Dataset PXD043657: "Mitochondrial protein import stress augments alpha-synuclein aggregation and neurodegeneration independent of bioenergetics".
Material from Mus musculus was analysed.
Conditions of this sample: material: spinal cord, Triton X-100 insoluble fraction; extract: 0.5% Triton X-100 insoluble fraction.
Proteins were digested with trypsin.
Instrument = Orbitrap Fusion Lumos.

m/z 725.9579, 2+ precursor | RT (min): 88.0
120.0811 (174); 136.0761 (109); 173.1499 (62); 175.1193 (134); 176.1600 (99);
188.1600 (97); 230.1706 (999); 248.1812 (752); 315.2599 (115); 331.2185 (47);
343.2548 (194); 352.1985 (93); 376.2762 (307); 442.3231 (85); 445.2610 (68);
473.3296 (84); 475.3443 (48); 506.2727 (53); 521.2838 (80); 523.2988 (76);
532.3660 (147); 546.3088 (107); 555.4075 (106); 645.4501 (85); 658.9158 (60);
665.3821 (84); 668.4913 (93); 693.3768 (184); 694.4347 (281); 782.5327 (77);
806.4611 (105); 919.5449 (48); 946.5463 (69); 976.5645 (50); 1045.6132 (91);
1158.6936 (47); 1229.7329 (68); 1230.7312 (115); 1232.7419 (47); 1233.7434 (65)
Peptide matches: {"(tmt)-TNTFIIGVK(tmt)": "99%"}
PTMs: a TMT 6/10/11-plex tag on the N-terminus and a TMT 6/10/11-plex tag on K9
Chemical formula: C62[13C]8H117N13[15N]2O17
Theoretical neutral mass: 1449.8961 Da
Precursor mass error: +3.5 ppm
Matched intensity: 44%
Taxon: Mus musculus
Observed mass: 1449.901 Da
Order not shown by the fragments: none
What each peak is: y1 (376.2762), y2 (475.3443), y3 (532.3660), y4 (645.4501), b1 (331.2185), b2 (445.2610), b3 (546.3088), b4 (693.3768), b5 (806.4611), b6 (919.5449), b7 (976.5645), a4 (665.3821), imm F (120.0811), whole tag (230.1706)